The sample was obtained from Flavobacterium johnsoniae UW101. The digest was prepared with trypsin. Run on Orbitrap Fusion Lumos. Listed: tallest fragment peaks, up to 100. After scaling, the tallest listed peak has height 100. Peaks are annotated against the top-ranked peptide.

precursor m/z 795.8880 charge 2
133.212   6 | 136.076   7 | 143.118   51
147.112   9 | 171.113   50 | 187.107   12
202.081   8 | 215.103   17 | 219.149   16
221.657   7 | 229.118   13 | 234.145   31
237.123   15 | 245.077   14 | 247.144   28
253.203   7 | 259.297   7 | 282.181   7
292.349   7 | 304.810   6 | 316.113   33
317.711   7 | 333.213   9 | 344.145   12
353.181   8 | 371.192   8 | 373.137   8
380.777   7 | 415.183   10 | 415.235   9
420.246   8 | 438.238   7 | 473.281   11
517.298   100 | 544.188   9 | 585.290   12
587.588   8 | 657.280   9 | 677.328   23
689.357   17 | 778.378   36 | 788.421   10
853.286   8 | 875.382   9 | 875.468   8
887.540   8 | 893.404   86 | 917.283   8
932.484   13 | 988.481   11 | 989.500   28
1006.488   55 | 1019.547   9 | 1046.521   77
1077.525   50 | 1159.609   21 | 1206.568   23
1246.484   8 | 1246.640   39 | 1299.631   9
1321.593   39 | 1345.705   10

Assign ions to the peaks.
mz,ion
147.112,y1+ +K
234.145,y2+ +S
333.213,y3+ +V
420.246,y4+ +S
517.298,y5+ +P
677.328,y6+ +C[Carbamidomethyl]
778.378,y7+ +T
893.404,y8+ +D
1006.488,y9+ +L
1077.525,y10+ +A
1206.568,y11+ +E
1321.593,y12+ +D
171.113,b2+ +GI
585.290,b6+
988.481,y9-H2O+
143.118,a2+
187.107,internal SV
215.103,internal VD
229.118,internal LD
245.077,internal DE
316.113,internal DEA
344.145,internal VDE
371.192,internal PSVS
415.183,internal VDEA

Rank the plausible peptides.
GIVDEALDTC[Carbamidomethyl]PSVSK 99%
Likely co-fragmented peptide: VFVSLGGGSVSEGGAIR/2 at m/z 796.42, with b2+ 247.144, y5+ 473.281, y7+ 689.357, y8+ 788.421, y10+ 932.484, y11+ 989.500, y12+ 1046.521, y13+ 1159.609, y14+ 1246.640, y15+ 1345.705